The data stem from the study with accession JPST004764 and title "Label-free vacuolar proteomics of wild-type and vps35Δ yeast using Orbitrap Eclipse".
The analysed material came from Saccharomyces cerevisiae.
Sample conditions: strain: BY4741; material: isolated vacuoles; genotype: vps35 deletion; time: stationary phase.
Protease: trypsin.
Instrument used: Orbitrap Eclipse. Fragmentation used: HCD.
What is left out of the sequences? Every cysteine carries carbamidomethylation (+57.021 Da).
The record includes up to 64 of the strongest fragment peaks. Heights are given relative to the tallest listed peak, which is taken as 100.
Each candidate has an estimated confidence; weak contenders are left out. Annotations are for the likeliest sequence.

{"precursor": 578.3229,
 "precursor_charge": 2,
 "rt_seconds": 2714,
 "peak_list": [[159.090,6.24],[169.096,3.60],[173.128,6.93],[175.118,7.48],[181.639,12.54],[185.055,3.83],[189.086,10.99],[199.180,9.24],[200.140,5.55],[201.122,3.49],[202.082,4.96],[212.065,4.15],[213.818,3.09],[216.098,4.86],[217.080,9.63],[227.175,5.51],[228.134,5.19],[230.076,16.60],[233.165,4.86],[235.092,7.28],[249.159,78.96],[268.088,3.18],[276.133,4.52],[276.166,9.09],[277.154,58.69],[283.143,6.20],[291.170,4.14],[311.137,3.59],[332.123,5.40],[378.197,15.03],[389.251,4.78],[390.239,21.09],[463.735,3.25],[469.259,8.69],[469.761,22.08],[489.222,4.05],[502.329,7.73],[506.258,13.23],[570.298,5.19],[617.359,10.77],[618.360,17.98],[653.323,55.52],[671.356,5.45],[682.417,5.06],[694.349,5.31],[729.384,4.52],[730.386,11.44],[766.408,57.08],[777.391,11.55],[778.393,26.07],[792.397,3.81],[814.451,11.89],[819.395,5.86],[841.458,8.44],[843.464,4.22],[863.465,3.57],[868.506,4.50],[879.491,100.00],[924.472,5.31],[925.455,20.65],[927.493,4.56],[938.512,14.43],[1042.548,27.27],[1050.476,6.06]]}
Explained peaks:
mz,ion
879.491,y8
249.159,a2
277.154,b2
766.408,y7
653.323,y6
1042.548,y9
390.239,b3
378.197,y4
506.258,y5
199.180,int. LL-28
227.175,int. LL
216.098,int. QS
276.133,int. FQ
291.170,y3
Assignment: IYLLFQSSGK, near certain
Mods: none
Precursor error: -2.0 ppm
Intensity explained: 54%
Backbone bonds with an ion: 7 of 9
Protein's organism: Saccharomyces cerevisiae